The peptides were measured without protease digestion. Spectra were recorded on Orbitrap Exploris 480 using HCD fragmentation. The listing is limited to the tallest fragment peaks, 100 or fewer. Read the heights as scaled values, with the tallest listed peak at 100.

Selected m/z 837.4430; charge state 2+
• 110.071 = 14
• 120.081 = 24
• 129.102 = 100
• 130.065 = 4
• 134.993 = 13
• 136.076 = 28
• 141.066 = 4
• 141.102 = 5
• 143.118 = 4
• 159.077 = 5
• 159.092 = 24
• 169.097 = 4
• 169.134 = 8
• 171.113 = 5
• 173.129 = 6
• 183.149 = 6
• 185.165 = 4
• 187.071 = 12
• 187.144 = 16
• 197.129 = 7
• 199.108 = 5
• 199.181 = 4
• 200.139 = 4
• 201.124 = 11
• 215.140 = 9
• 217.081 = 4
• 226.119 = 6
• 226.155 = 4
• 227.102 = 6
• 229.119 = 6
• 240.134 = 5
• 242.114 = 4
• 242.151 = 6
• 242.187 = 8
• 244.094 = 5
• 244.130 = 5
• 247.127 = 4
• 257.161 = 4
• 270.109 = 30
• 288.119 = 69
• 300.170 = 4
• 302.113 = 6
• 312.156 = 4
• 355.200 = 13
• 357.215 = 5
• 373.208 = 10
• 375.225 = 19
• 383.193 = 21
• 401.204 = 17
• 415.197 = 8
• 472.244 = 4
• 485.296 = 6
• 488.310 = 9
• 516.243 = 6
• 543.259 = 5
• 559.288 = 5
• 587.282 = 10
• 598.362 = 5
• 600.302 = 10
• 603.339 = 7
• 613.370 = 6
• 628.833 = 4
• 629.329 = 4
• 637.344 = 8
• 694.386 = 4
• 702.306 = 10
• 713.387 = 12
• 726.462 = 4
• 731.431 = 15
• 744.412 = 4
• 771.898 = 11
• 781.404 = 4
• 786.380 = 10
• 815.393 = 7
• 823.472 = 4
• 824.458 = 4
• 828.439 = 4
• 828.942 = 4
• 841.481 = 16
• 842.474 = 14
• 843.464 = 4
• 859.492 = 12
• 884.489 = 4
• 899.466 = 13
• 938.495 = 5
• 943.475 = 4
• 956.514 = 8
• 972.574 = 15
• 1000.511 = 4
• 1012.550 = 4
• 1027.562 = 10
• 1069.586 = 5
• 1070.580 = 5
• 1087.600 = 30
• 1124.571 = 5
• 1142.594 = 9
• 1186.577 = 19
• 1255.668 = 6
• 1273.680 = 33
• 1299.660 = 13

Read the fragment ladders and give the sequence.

A neutral mass of 1672.871 Da follows from the precursor at m/z 837.4430 with charge 2+.

Here is the y series, read from the C-terminus and starting from water plus a proton (19.018):
y2 247.127: +228.109 = a gap that could be D + L/I, or E + V, or M + P
y3 375.225: +128.098 = K
y4 488.310: +113.085 = L/I
y5 603.339: +115.029 = D
y6 731.431: +128.092 = K
y7 859.492: +128.061 = Q
y8 972.574: +113.082 = L/I
y9 1087.600: +115.026 = D
y10 1273.680: +186.080 = W
From the end of the y ladder to the whole peptide (MH+): 400.20 = unidentified residues

Reading from the N-terminal end, the b series starts at a proton (1.007):
b ion 187.071: +186.064 = a gap that could be W, or A + D, or E + G
b ion 288.119: +101.048 = T
b ion 401.204: +113.085 = L/I
b ion 587.282: +186.078 = W
b ion 702.306: +115.024 = D
b ion 815.393: +113.087 = L/I
b ion 1186.577: +371.184 = unidentified residues
b ion 1299.660: +113.083 = L/I
Gap between the last b ion and the whole peptide (MH+, less water): 356.21 = unidentified residues

These steps get as far as (186.064 Da)TLWDLQKDLK(228.109 Da), leaving the gaps open. L = Leu or Ile.

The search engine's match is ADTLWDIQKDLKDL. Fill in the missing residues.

- AD: calculated 186.064, observed 186.064
- DL: calculated 228.111, observed 228.109
Whole peptide: calculated 1672.867 Da, measured 1672.871.

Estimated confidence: near certain, 99%
Peaks accounted for: 288.119 is b3 | 1273.680 is y10 | 1087.600 is y9 | 270.109 is b3-H2O | 159.092 is immonium W | 383.193 is b4-H2O | 375.225 is y3 | 1186.577 is b10 | 401.204 is b4 | 187.144 is internal-TL-CO | 841.481 is y7-H2O | 731.431 is y6 | 972.574 is y8 | 842.474 is y7-NH3 | 1299.660 is b11 | 187.071 is b2 | 859.492 is y7 | 771.898 is b13^2 | 702.306 is b6 | 587.282 is b5 | 373.208 is a4 | 215.140 is internal-TL | 488.310 is y4 | 415.197 is internal-LWD | 242.187 is internal-LK | 637.344 is y10^2 | 603.339 is y5 | 197.129 is internal-TL-H2O | 815.393 is b7 | 302.113 is internal-WD | 1255.668 is y10-H2O | 229.119 is y2-H2O | 516.243 is internal-DTLW | 242.151 is internal-IQ | 1070.580 is y9-NH3 | 159.077 is a2 | 559.288 is a5 | 1069.586 is y9-H2O | 543.259 is internal-WDIQ | 357.215 is y3-H2O | 244.130 is internal-KD | 744.412 is y12^2 | 629.329 is y10-NH3^2 iso1 | 828.942 is precursor-H2O^2 iso1 | 217.081 is internal-DT | 247.127 is y2 | 628.833 is y10-NH3^2 | 472.244 is internal-DLKD | 828.439 is precursor-H2O^2 | 300.170 is internal-LW | 257.161 is internal-QK